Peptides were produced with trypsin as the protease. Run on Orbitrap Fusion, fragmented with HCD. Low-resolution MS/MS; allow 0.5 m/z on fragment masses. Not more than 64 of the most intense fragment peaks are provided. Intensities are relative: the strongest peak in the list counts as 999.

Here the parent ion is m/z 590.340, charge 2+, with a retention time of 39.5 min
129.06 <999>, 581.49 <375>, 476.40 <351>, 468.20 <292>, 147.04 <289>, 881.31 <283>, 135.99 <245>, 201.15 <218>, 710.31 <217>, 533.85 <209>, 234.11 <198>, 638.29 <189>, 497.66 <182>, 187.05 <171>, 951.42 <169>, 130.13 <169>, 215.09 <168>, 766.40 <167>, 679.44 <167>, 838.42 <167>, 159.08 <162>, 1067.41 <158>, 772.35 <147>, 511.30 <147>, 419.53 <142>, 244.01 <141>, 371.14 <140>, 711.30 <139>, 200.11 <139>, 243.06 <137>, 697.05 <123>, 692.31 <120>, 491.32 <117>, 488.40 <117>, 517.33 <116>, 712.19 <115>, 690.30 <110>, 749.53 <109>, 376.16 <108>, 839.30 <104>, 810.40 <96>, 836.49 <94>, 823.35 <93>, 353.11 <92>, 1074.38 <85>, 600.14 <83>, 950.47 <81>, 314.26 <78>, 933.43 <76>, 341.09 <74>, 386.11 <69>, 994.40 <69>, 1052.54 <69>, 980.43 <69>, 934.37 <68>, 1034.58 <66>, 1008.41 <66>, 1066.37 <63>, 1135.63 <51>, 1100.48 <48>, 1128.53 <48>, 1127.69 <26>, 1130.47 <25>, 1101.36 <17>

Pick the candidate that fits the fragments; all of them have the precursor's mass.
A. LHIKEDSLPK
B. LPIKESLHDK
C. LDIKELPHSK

Option C, LDIKELPHSK. Matching the b and y ions to the spectrum gives 6 for A, 5 for B and 14 for C.

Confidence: 99%
Assigned peaks:
y1-H2O	129.06
parent-H2O^2	581.49
y8^2	476.40
y4	468.20
y1	147.04
a2	201.15
y6	710.31
y9^2	533.85
y2	234.11
y8	951.42
y7	838.42
y3	371.14
y6-H2O	692.31
b9^2	517.33
y7 iso1	839.30
y3-H2O	353.11
a3	314.26
y8-H2O	933.43